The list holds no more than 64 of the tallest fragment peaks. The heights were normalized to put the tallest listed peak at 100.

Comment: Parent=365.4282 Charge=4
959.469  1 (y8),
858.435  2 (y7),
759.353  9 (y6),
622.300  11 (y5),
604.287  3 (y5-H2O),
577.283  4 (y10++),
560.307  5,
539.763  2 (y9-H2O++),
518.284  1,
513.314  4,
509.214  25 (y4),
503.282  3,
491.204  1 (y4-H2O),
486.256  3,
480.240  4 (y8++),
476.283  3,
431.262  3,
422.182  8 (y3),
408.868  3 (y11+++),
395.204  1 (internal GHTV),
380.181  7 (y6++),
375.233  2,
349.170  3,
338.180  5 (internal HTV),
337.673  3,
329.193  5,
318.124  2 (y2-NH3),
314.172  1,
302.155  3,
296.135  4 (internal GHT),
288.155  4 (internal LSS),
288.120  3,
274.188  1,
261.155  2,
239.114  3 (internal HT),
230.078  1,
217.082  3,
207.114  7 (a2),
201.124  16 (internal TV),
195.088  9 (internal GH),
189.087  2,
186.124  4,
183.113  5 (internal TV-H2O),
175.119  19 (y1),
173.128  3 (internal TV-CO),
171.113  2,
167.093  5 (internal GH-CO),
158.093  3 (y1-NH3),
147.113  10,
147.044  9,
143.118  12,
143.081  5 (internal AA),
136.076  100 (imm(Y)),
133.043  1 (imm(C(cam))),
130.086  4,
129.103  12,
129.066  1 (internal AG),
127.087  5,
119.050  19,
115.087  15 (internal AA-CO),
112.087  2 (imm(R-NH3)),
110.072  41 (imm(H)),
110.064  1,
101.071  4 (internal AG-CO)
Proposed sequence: YAAGHTVHLSSC(cam)R
Confidence: 0.99
Modified residues: carbamidomethylation on C12
Precursor error: +0.2 ppm
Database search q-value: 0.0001
Protein's organism: Mus musculus
Measured neutral mass: 1457.684 Da

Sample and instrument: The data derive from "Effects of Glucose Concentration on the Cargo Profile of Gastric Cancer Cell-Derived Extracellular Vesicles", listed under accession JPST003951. Species sampled: Mus musculus. The study asks how glucose availability shapes the cargo of extracellular vesicles released by gastric cancer cells. GAN-KP mouse gastric cancer cells were cultured in normal glucose, high glucose or long-term high glucose (a model of chronic diabetes), and EVs from the conditioned media were profiled by proteomics and transcriptomics. Experimental condition: strain: GAN-KP gastric cancer cells; material: extracellular vesicles from conditioned medium. Proteolysis was carried out with trypsin. Mass spectrometer used: Q Exactive.